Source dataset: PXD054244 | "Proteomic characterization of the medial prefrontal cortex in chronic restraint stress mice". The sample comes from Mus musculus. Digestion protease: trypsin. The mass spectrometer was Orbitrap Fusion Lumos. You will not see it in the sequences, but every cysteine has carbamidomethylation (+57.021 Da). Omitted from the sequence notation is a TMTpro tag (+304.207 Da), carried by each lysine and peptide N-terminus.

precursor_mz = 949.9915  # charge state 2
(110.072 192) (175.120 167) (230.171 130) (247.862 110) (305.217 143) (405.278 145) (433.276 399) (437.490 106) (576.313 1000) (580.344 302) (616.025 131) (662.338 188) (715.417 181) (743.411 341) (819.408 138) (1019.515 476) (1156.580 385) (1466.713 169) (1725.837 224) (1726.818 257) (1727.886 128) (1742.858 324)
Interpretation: QFYHSIQDLSGGSR (prob. 0.99)
Molecular formula: C77[13C]7H128N22[15N]2O26
Monoisotopic mass: 1897.9607 Da
Precursor error: +4.1 ppm
Share of listed intensity explained: 75%
Bond coverage: 7 of 13
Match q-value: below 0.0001
Species: Mus musculus
Observed mass: 1897.968 Da
Order taken from the database: S5-I6, Q7-D8, L9-S13
Peak identities:
(110.072 192) [Imm-H] (175.120 167) [y_1] (230.171 130) [none] (247.862 110) [none] (305.217 143) [cleaved tag] (405.278 145) [a_1] (433.276 399) [b_1] (437.490 106) [none] (576.313 1000) [y_6] (580.344 302) [b_2] (616.025 131) [none] (662.338 188) [b_8²⁺] (715.417 181) [a_3] (743.411 341) [b_3] (819.408 138) [y_8] (1019.515 476) [y_10] (1156.580 385) [y_11] (1466.713 169) [y_13] (1725.837 224) [none] (1726.818 257) [none] (1727.886 128) [none] (1742.858 324) [none]